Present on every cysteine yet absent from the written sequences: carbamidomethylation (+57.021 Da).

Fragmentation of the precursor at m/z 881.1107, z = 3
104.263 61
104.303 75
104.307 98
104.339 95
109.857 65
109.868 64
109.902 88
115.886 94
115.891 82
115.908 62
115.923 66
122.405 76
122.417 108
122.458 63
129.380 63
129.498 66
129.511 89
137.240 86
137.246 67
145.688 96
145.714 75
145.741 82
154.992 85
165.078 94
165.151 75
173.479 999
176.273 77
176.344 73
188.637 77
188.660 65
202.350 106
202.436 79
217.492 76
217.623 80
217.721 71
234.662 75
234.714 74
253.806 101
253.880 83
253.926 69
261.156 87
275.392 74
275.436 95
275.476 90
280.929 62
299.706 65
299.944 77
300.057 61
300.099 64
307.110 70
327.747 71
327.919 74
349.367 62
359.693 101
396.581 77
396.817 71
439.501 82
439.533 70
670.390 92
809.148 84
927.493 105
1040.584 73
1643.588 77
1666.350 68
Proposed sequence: RTAELVQEIAAASNEQNAGAEQVNK
Assignment confidence: weak
Precursor neutral mass: 2640.310 Da
Assigned peaks: 261.156 (y2 +NK), 670.390 (b6), 927.493 (b8 +QE), 1040.584 (b9 +I)

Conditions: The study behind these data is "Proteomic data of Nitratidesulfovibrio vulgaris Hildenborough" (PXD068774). Sample species: Nitratidesulfovibrio vulgaris str. Hildenborough. The digest was prepared with trypsin. Fragmentation by HCD; spectra measured on Orbitrap Fusion.